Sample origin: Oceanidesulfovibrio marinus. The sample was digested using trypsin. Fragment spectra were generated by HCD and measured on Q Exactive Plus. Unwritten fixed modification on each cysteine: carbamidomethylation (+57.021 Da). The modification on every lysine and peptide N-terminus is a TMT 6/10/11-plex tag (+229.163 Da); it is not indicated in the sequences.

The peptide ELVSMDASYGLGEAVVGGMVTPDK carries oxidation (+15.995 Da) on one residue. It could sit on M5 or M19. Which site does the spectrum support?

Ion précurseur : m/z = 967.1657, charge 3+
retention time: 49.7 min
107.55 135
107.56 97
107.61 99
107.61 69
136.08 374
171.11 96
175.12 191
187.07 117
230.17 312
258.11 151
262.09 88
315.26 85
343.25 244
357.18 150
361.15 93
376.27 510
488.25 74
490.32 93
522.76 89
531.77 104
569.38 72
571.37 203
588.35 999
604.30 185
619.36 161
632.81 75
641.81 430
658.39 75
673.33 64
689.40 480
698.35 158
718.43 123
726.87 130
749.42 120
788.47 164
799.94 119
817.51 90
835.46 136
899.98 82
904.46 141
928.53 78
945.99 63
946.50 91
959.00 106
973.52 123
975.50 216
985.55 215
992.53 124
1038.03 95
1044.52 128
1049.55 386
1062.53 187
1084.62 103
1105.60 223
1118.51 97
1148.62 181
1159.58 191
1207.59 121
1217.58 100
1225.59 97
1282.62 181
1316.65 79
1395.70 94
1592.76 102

ELVSMDASYGLGEAVVGGM(ox)VTPDK, modified at M19. Looking at b7 at 975.50, y8 at 1049.55 and b8 at 1062.53, the match is with M19, not with M5.

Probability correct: 95%
Peak annotations: immonium Y = 136.08; int(GL) = 171.11; int(DA) = 187.07; whole tag = 230.17; int(GEA) = 258.11; int(GGM(ox)) = 262.09; int(GLGE) = 357.18; int(VGGM(ox)) = 361.15; y1 = 376.27; y7-NH3^2 = 488.25; b3 = 571.37; y3 = 588.35; b4 = 658.39; y4 = 689.40; y5 = 788.47; b6 = 904.46; y7-CH4SO = 928.53; b7 = 975.50; y8-CH4SO = 985.55; y7 = 992.53; b8-H2O = 1044.52; y8 = 1049.55; b8 = 1062.53; y9-CH4SO = 1084.62; y9 = 1148.62; b9-H2O = 1207.59; b9 = 1225.59; b10 = 1282.62; b11 = 1395.70
Probably co-isolated: LFEVVTTNETSFYR/2 at m/z 968.01, with y1 = 175.12; b2 = 490.32; b3 = 619.36; y5 = 673.33; b4 = 718.43; b5 = 817.51; y9 = 1118.51; y10 = 1217.58; y11 = 1316.65; y13 = 1592.76